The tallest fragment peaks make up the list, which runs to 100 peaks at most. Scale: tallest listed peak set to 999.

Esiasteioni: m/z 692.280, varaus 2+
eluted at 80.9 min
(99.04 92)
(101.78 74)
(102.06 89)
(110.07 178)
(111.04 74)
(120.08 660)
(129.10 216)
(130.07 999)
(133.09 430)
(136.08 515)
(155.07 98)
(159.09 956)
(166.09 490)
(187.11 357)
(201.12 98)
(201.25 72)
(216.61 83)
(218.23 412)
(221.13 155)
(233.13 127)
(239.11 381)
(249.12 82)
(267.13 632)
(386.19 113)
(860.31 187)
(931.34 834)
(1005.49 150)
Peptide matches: {"THFDDDEAWTF": "almost certain, 99%"}
Formula: C63H78N14O22
Calculated mass: 1382.5415 Da
Explained intensity: 54%
Bond coverage: 6 of 10
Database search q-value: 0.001
From protein: Matrix metalloproteinase-17 (MMP17, Q9ULZ9)
Protein positions: 222-232
Species: Homo sapiens
Observed mass: 1382.545 Da
Order not shown by the fragments: T1-H2, D4-E7
Matched peaks: immonium E 102.06, immonium H 110.07, immonium F 120.08, immonium W 159.09, y1 166.09, b2 239.11, y2-H2O 249.12, y2 267.13, b3 386.19, b7 860.31, b8 931.34

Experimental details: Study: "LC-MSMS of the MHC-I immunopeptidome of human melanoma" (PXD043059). The analysed material came from Homo sapiens. Recorded for this sample: extract: MHC class I immunoprecipitated peptides. Prep note: protease digestion skipped. The instrument used was orbitrap.